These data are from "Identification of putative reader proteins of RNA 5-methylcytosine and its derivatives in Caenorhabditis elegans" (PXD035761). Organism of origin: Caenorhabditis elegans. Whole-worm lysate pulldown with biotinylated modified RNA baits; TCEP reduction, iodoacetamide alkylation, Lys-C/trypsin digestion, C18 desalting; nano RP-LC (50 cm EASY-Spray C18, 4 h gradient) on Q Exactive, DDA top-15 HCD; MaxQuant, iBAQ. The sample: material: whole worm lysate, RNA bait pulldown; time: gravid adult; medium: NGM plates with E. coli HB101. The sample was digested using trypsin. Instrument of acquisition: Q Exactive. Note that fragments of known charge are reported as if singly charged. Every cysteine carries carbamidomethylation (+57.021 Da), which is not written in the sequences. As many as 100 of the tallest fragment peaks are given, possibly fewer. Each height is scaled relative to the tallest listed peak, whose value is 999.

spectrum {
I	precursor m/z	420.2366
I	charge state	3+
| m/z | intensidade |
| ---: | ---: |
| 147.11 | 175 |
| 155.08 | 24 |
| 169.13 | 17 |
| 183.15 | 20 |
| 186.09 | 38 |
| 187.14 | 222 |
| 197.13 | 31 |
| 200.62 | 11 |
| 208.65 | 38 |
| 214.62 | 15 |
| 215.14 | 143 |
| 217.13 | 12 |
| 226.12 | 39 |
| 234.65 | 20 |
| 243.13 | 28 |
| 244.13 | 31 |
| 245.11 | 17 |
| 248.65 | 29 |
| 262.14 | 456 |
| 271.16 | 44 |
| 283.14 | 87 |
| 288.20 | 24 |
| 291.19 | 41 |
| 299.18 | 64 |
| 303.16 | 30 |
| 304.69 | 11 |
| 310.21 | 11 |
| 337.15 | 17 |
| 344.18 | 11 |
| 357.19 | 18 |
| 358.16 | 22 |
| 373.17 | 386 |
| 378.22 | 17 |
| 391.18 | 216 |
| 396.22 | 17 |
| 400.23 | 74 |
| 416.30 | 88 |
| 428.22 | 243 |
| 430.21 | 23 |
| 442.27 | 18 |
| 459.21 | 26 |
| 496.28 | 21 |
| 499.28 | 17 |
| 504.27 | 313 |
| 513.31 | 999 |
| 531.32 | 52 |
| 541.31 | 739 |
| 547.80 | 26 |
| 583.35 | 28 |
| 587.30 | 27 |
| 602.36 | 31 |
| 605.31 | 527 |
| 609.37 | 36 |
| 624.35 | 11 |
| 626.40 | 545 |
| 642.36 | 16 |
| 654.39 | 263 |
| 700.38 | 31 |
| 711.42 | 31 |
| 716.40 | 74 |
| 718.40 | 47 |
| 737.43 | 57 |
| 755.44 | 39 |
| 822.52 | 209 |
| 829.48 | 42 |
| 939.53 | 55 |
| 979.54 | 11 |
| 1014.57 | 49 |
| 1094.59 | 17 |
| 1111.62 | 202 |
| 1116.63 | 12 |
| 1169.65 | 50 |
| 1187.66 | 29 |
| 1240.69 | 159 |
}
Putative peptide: AARELLTLEDK (firm)
Chemical formula: C54H95N15O19; Calculated monoisotopic mass: 1257.6929 Da; Cleavages seen: 10 of 10; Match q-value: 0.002; Protein match: Small ribosomal subunit protein uS4 (rps-9, Q20228); Protein positions: 55-65; Observed mass: 1257.688 Da
Fragment ions: {"147.11": "y(1)", "262.14": "y(2)", "391.18": "y(3)", "504.27": "y(4)", "605.31": "y(5)", "303.16": "y(5)(2+)", "718.40": "y(6)", "1116.63": "y(9)", "1187.66": "y(10)", "299.18": "b(3)", "428.22": "b(4)", "214.62": "b(4)(2+)", "541.31": "b(5)", "271.16": "b(5)(2+)", "654.39": "b(6)", "755.44": "b(7)", "378.22": "b(7)(2+)", "244.13": "y(2)-18", "245.11": "y(2)-17", "373.17": "y(3)-18", "587.30": "y(5)-18", "700.38": "y(6)-18", "1169.65": "y(10)-18", "737.43": "b(7)-18", "547.80": "b(10)-18(2+)", "400.23": "a(4)", "513.31": "a(5)", "626.40": "a(6)", "187.14": "LT-28 internal", "197.13": "LT-18 internal", "215.14": "LT internal", "243.13": "EL internal", "344.18": "TLE internal", "357.19": "ARE internal", "358.16": "LED internal", "459.21": "TLED internal"}